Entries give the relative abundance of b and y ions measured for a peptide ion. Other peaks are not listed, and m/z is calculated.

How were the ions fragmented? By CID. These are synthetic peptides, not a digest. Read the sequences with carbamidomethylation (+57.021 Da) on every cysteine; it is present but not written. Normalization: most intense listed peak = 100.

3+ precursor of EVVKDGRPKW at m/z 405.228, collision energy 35
```
(205.097, 2) (y1)
(229.118, 1) (b2)
(293.677, 1) (y4++)
(314.669, 1) (b6++)
(322.187, 100) (y5++)
(328.187, 1) (b3)
(333.192, 1) (y2)
(379.701, 1) (y6++)
(392.719, 1) (b7++)
(430.245, 1) (y3)
(441.246, 1) (b8++)
(443.748, 2) (y7++)
(456.282, 1) (b4)
(493.283, 4) (y8++)
(505.293, 4) (b9++)
(542.817, 1) (y9++)
(571.309, 17) (b5)
(643.367, 1) (y5)
(758.394, 1) (y6)
(881.484, 1) (b8)
(886.489, 1) (y7)
```

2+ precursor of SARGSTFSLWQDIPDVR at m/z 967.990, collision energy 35
```
(274.187, 15) (y2)
(315.178, 1) (b3)
(372.199, 2) (b4)
(389.214, 2) (y3)
(454.235, 1) (b9++)
(459.231, 1) (b5)
(486.267, 5) (y4)
(547.275, 1) (b10++)
(560.279, 1) (b6)
(571.304, 1) (y9++)
(599.351, 58) (y5)
(611.304, 1) (b11++)
(668.818, 1) (b12++)
(688.354, 1) (y11++)
(707.347, 3) (b7)
(714.378, 2) (y6)
(725.360, 3) (b13++)
(782.394, 1) (y13++)
(794.379, 3) (b8)
(831.400, 2) (b15++)
(842.437, 3) (y7)
(880.934, 4) (b16++)
(888.955, 3) (y15++)
(907.463, 7) (b9)
(924.474, 14) (y16++)
(1028.516, 4) (y8)
(1093.542, 3) (b10)
(1141.600, 2) (y9)
(1221.601, 4) (b11)
(1228.632, 3) (y10)
(1336.628, 100) (b12)
(1375.700, 2) (y11)
(1449.712, 9) (b13)
(1476.748, 1) (y12)
(1546.765, 1) (b14)
(1563.780, 1) (y13)
(1620.802, 3) (y14)
(1661.792, 90) (b15)
(1760.860, 4) (b16)
(1847.940, 1) (y16)
```

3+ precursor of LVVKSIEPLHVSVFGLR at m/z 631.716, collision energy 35
```
(213.160, 8) (b2)
(264.181, 1) (b5++)
(288.203, 1) (y2)
(296.184, 1) (y5++)
(312.228, 4) (b3)
(345.224, 4) (y3)
(385.245, 2) (b7++)
(389.235, 1) (y7++)
(433.771, 2) (b8++)
(440.323, 4) (b4)
(457.764, 40) (y8++)
(490.313, 1) (b9++)
(492.293, 12) (y4)
(514.306, 3) (y9++)
(527.355, 4) (b5)
(558.842, 40) (b10++)
(562.832, 29) (y10++)
(591.361, 12) (y5)
(608.377, 28) (b11++)
(627.354, 1) (y11++)
(640.439, 3) (b6)
(651.893, 7) (b12++)
(678.393, 78) (y6)
(683.896, 9) (y12++)
(701.427, 5) (b13++)
(727.412, 100) (y13++)
(769.482, 20) (b7)
(774.961, 5) (b14++)
(777.462, 60) (y7)
(791.459, 47) (y14++)
(803.472, 4) (b15++)
(840.993, 50) (y15++)
(860.014, 5) (b16++)
(866.535, 2) (b8)
(890.528, 6) (y16++)
(914.521, 14) (y8)
(979.619, 30) (b9)
(1027.605, 2) (y9)
(1116.678, 2) (b10)
(1124.657, 7) (y10)
(1215.746, 1) (b11)
(1253.700, 1) (y11)
(1366.784, 1) (y12)
(1453.816, 1) (y13)
```

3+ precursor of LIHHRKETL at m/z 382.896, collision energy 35
```
(132.102, 1) (y1)
(227.175, 5) (b2)
(233.150, 1) (y2)
(251.150, 1) (b4++)
(323.698, 2) (y5++)
(329.201, 1) (b5++)
(362.192, 1) (y3)
(364.234, 4) (b3)
(392.227, 9) (y6++)
(393.248, 1) (b6++)
(457.770, 1) (b7++)
(460.757, 100) (y7++)
(490.287, 1) (y4)
(501.293, 1) (b4)
(508.293, 5) (b8++)
(517.299, 33) (y8++)
(646.388, 1) (y5)
(657.394, 1) (b5)
(783.447, 1) (y6)
(785.489, 1) (b6)
(914.532, 1) (b7)
(920.506, 1) (y7)
```